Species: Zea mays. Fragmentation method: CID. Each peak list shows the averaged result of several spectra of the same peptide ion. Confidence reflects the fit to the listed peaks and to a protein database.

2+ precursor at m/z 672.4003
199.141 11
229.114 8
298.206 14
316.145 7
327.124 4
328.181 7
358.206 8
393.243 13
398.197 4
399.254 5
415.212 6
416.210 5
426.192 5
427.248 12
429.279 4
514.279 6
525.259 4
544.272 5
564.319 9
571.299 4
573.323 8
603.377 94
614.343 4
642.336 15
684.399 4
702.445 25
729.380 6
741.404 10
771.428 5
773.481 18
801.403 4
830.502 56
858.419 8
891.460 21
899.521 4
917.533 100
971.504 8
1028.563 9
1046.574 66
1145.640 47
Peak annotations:
m/z 393.243: y_3
m/z 603.377: y_5
m/z 702.445: y_6
m/z 773.481: y_7
m/z 830.502: y_8
m/z 917.533: y_9
m/z 1046.574: y_10
m/z 1145.640: y_11
m/z 573.323: y_11++
m/z 199.141: b_2
m/z 298.206: b_3
m/z 427.248: b_4
m/z 514.279: b_5
m/z 571.299: b_6
m/z 642.336: b_7
m/z 741.404: b_8
m/z 899.521: y_9-H2O
m/z 1028.563: y_10-H2O
m/z 564.319: y_11-H2O++
m/z 614.343: y_12-NH3++
m/z 399.254: a_4
m/z 229.114: int VE
m/z 316.145: int VES
m/z 328.181: int VVE
m/z 358.206: int PIF
m/z 415.212: int VVES
Leading candidate: VVVESGAVPIFVK, very strong
Modified residues: none | Share of listed intensity explained: 87% | Residues whose order the peaks leave open: P9-I10, F11-K13